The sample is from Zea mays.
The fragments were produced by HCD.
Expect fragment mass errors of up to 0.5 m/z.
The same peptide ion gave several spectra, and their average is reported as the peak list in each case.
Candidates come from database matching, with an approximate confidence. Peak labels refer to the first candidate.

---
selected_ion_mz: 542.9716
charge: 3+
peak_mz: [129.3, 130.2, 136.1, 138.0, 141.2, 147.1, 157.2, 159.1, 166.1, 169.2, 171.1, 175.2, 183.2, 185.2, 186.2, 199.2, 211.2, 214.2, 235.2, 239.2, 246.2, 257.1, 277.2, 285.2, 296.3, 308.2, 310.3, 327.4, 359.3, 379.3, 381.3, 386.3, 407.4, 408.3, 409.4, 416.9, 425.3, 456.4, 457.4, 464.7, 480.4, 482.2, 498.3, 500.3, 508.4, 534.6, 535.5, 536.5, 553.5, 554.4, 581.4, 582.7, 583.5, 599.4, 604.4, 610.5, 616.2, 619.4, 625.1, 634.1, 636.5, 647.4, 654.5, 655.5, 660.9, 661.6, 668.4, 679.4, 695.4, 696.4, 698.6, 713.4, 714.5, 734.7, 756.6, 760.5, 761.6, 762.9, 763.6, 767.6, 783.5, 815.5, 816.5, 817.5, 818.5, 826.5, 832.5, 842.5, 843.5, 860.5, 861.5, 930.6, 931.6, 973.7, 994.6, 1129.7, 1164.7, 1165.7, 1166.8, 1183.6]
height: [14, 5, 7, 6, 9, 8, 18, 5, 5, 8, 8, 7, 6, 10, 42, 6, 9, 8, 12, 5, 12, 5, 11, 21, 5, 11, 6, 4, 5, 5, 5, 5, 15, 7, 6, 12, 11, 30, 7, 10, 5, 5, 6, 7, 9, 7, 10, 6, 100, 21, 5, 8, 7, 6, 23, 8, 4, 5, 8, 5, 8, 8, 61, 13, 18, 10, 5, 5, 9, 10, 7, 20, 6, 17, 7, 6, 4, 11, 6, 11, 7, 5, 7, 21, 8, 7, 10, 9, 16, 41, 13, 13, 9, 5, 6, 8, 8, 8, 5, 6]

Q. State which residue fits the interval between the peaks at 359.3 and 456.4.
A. The spacing comes out at 97.1. That corresponds to proline (P), residue mass 97.1.

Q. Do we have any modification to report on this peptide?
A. Modifications to report: none.

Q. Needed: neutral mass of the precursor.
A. It is 1625.893 Da, since (m/z − 1.00728) × 3 gives that value.

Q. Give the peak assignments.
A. 147.1 = y1, 246.2 = y2, 359.3 = y3, 456.4 = y4, 553.5 = y5, 277.2 = y5++, 654.5 = y6, 767.6 = y7, 1129.7 = y10, 634.1 = y11++, 214.2 = b2, 498.3 = b4, 599.4 = b5, 713.4 = b6, 860.5 = b7, 973.7 = b8, 129.3 = y1-H2O, 535.5 = y5-H2O, 636.5 = y6-H2O, 581.4 = b5-H2O, 695.4 = b6-H2O, 696.4 = b6-NH3, 842.5 = b7-H2O, 843.5 = b7-NH3, 186.2 = a2, 457.4 = y4 M+1, 554.4 = y5 M+1, 655.5 = y6 M+1, 714.5 = b6 M+1, 861.5 = b7 M+1

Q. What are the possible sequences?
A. NVFHTNFLTPPIVK [0.99]

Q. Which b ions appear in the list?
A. b2, b4, b5, b6, b7 and b8.

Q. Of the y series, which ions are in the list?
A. y1, y2, y3, y4, y5, y6, y7, y10 and y11.

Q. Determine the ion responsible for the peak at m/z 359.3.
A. The ion at m/z 359.3 is y3, corresponding to the last 3 residues (IVK), charge 1+.